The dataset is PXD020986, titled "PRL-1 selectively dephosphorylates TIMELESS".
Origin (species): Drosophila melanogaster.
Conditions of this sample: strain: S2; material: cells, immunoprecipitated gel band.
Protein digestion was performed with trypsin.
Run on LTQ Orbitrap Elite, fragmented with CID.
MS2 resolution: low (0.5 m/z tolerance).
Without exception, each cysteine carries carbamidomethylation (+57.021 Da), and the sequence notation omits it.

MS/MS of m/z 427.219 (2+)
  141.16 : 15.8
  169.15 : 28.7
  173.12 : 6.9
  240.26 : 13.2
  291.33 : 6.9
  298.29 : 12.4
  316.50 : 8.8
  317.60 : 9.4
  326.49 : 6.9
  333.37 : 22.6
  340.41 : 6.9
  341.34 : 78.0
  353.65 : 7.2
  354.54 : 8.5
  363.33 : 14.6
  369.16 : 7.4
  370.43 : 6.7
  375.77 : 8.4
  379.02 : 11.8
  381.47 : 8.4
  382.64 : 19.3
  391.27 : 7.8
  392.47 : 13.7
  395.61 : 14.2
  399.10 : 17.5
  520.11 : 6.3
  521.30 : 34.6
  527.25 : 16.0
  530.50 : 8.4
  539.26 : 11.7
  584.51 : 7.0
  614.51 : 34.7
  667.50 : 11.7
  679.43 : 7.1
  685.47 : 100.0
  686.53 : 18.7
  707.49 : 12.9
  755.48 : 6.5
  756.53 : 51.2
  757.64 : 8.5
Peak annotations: 141.16 a2 | 169.15 b2 | 240.26 b3 | 333.37 y2 | 379.02 y7++ | 521.30 b6 | 527.25 y4 | 614.51 y5 | 667.50 y6-H2O | 679.43 a7 | 685.47 y6 | 686.53 y6 13C | 707.49 b7 | 756.53 y7 | 757.64 y7 13C
Plausible peptides:
- PAASGHWK (prob. 99%)
Calculated monoisotopic mass: 852.4242 Da | Share of listed intensity explained: 56% | Bond coverage: 6 of 7 | Protein match: Protein Gawky (gw, Q8SY33) | Species: Drosophila melanogaster | Precursor neutral mass: 852.423 Da | Peptide ends: one end was not made by the enzyme